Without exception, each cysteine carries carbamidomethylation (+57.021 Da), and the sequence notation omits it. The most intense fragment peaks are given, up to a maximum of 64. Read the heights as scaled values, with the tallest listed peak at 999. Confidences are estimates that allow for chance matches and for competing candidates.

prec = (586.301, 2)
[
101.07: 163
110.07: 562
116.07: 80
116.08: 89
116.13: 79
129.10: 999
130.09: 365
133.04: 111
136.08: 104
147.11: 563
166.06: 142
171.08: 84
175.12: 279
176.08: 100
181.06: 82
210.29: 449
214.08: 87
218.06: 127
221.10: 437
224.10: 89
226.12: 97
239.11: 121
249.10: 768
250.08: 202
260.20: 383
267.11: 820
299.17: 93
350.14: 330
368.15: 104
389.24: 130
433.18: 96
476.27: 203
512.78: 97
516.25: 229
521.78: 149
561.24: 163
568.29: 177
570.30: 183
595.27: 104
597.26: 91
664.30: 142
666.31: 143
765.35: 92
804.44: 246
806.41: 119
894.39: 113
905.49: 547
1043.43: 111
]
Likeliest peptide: EHTTQVSELK - 99%
Chemical formula: C49H82N14O19; Backbone bonds with an ion: 8 of 9; From protein: Major antigen-like (LOC116302482, A0A6P8ILJ0); Observed mass: 1170.587 Da; Order not shown by the fragments: T4-Q5
Peak labels: 147.11 -> y1; 260.20 -> y2; 389.24 -> y3; 476.27 -> y4; 804.44 -> y7; 905.49 -> y8; 521.78 -> y9++; 267.11 -> b2; 368.15 -> b3; 597.26 -> b5; 129.10 -> y1-H2O; 130.09 -> y1-NH3; 512.78 -> y9-H2O++; 249.10 -> b2-H2O; 350.14 -> b3-H2O; 765.35 -> b7-H2O; 894.39 -> b8-H2O; 239.11 -> a2; 101.07 -> Q immonium; 110.07 -> H immonium

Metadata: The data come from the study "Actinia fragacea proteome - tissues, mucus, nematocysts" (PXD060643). Source organism: Actinia fragacea. The sample: material: nematocysts; extract: SDT buffer protein extract, trypsin digest. Proteins were subjected to digestion with trypsin. Measurements were performed with Q Exactive HF as the instrument.